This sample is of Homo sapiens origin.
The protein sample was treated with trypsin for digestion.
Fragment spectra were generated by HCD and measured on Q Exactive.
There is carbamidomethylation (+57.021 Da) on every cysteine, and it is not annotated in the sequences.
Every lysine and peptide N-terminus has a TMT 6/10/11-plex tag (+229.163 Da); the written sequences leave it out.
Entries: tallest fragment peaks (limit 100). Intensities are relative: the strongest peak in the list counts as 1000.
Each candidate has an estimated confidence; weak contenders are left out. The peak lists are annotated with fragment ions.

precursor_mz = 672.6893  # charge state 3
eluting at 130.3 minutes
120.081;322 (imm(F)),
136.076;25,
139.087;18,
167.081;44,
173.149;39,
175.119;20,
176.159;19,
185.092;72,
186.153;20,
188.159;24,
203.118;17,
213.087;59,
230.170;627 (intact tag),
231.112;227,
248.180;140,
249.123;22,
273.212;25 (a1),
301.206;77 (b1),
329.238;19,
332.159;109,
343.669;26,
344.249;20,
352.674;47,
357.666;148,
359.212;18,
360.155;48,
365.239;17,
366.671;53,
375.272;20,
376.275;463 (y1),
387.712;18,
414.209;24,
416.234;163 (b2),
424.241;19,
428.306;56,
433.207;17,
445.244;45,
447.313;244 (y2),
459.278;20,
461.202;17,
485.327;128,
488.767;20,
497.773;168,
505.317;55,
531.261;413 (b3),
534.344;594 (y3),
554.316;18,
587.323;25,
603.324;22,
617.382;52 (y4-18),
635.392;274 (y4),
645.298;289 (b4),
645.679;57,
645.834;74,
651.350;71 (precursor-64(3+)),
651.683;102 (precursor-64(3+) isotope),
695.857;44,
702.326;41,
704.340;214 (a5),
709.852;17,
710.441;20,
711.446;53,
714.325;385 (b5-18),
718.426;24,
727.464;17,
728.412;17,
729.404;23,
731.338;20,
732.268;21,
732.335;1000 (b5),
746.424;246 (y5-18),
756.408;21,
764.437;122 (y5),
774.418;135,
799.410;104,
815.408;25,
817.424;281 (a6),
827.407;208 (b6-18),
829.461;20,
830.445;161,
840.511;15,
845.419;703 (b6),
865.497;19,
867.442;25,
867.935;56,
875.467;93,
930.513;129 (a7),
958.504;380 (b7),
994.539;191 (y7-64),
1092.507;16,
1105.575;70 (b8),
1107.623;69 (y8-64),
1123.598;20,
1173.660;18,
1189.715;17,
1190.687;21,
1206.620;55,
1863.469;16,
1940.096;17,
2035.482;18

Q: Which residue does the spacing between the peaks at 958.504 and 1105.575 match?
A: The residue matching the gap of 147.071 is phenylalanine (F), residue mass 147.068.

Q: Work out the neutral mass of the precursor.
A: By the relation M = (m/z − 1.00728) × 3, M is 2015.046 Da.

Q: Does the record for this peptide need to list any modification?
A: Yes. Reportable: oxidation on M9.

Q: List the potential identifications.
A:
  ADDNSLLFM[Oxidation]ETSAK 90%